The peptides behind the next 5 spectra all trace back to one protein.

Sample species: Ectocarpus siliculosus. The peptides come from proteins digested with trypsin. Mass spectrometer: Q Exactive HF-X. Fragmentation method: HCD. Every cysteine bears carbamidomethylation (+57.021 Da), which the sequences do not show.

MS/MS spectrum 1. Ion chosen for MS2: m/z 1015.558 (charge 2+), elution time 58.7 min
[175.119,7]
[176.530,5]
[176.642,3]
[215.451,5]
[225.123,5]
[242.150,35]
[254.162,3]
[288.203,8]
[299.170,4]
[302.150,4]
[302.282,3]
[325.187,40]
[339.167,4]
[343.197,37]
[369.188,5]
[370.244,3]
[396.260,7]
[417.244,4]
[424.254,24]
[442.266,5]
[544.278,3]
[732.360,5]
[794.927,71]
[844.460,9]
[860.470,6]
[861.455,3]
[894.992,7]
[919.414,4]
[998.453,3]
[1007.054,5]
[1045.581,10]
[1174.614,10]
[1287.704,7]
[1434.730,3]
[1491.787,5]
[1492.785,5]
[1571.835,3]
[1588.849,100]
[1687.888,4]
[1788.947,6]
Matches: {"LQTVPGFIEGKKWEEIR": "near certain, 99%"}
Matched peaks: 175.119 y1, 225.123 b2-NH3, 242.150 b2, 288.203 y2, 302.150 PGF internal, 325.187 b3-H2O, 343.197 b3, 417.244 y3, 424.254 b4-H2O, 442.266 b4, 544.278 PGFIE internal, 732.360 y5, 794.927 y13 2+, 844.460 y14 2+, 860.470 y6, 894.992 y15 2+, 1007.054 precursor-NH3 2+, 1045.581 y8, 1174.614 y9, 1287.704 y10, 1491.787 y12, 1492.785 y12 M+1, 1571.835 y13-NH3, 1588.849 y13, 1788.947 y15

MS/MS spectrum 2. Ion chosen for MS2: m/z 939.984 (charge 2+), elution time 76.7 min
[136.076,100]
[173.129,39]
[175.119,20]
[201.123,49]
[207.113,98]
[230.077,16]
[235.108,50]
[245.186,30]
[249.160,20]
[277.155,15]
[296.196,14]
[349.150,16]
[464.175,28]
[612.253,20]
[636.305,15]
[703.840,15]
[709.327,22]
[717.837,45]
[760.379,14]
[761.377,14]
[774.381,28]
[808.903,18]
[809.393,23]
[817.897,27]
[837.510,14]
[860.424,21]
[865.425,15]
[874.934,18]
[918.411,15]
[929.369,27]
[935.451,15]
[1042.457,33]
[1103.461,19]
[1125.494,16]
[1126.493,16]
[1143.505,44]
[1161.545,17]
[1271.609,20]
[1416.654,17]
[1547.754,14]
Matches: {"AYNDAQEHLTKYLSLI": "near certain, 99%"}
Matched peaks: 136.076 immonium Y, 173.129 LS-CO internal, 201.123 LS internal, 207.113 a2, 230.077 ND internal, 235.108 b2, 245.186 y2, 249.160 YL-CO internal, 277.155 YL internal, 349.150 b3, 464.175 b4, 636.305 b11 2+, 709.327 b12-NH3 2+, 717.837 b12 2+, 774.381 b13 2+, 809.393 b14-NH3 2+, 817.897 b14 2+, 837.510 y7, 865.425 b15-H2O 2+, 929.369 b8, 1042.457 b9, 1125.494 b10-H2O, 1126.493 b10-NH3, 1143.505 b10, 1271.609 b11, 1416.654 b12-H2O, 1547.754 b13

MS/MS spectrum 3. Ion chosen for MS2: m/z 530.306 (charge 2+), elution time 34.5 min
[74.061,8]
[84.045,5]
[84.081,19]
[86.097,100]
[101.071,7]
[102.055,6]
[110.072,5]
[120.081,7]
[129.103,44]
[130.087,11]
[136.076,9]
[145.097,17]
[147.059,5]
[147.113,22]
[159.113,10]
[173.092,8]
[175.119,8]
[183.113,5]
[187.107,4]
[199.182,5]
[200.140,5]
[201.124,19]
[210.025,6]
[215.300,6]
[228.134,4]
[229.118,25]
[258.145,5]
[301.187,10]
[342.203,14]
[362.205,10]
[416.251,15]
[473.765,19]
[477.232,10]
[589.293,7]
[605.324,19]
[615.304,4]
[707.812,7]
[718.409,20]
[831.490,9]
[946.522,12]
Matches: {"IDILKDSQK": "near certain, 99%"}
Matched peaks: 84.045 immonium Q-NH3, 84.081 immonium K-NH3, 86.097 immonium L/I, 101.071 immonium Q, 129.103 y1-H2O, 130.087 y1-NH3, 147.113 y1, 201.124 a2, 229.118 b2, 258.145 y2-NH3, 342.203 b3, 362.205 y3, 416.251 y7 2+, 473.765 y8 2+, 477.232 y4, 605.324 y5, 718.409 y6, 831.490 y7, 946.522 y8

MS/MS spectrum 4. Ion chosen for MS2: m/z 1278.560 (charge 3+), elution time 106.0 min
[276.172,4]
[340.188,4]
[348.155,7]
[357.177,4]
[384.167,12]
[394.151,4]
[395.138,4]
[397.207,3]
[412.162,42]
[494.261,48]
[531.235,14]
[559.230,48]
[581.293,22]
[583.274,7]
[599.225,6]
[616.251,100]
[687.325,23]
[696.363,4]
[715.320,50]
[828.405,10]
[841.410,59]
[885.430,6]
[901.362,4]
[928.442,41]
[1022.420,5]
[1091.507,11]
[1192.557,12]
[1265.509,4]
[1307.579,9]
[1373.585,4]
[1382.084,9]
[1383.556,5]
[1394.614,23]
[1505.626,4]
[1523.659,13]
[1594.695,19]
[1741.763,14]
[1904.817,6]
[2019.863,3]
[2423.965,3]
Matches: {"(pyro)-QNWFGVIGADPELGGGM(ox)SNYFAESDTYSPYSPYSK": "near certain, 99%"}
Matched peaks: 340.188 PEL internal, 348.155 FAE internal, 357.177 IGAD internal, 384.167 a3, 394.151 b3-H2O, 395.138 b3-NH3, 397.207 y3, 412.162 b3, 494.261 y4, 531.235 a4, 559.230 b4, 581.293 y5, 599.225 b5-NH3, 616.251 b5, 687.325 a6, 715.320 b6, 828.405 b7, 841.410 y7, 885.430 b8, 928.442 y8, 1091.507 y9, 1192.557 y10, 1307.579 y11, 1373.585 y25-NH3 2+, 1382.084 y25 2+, 1394.614 y12, 1523.659 y13, 1594.695 y14, 1741.763 y15, 1904.817 y16

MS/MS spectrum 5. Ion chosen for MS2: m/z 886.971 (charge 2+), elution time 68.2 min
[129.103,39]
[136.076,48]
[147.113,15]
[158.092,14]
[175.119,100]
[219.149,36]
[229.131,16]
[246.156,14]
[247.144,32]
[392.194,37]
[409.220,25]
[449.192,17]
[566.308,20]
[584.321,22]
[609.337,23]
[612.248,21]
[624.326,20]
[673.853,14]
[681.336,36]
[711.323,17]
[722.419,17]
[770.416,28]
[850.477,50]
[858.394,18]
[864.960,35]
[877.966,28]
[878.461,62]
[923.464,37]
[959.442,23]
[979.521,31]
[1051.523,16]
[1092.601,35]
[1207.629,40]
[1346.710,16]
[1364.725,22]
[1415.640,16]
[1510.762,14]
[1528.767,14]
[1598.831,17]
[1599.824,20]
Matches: {"VFYRDIEQLTVYAR": "near certain, 99%"}
Matched peaks: 136.076 immonium Y, 158.092 y1-NH3, 175.119 y1, 219.149 a2, 229.131 b2-H2O, 246.156 y2, 247.144 b2, 392.194 b3-H2O, 409.220 y3, 566.308 b4, 609.337 y5, 624.326 b10-H2O 2+, 673.853 b11-H2O 2+, 681.336 b5, 722.419 y6, 850.477 y7, 877.966 precursor-H2O 2+, 878.461 precursor-NH3 2+, 923.464 b7, 979.521 y8, 1051.523 b8, 1092.601 y9, 1207.629 y10, 1346.710 b11-H2O, 1364.725 b11, 1510.762 b12-NH3, 1598.831 b13, 1599.824 b13 M+1

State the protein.
Extrinsic protein in photosystem II (Esi_0099_0089, D8LUC2).

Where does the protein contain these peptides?
QNWFGVIGADPELGGGMSNYFAESDTYSPYSPYSK (66-100), IDILKDSQK (119-127), LQTVPGFIEGKKWEEIR (129-145), VFYRDIEQLTVYAR (175-188), AYNDAQEHLTKYLSLI (198-213).

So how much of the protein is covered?
covered=91; length=213 residues; coverage=43%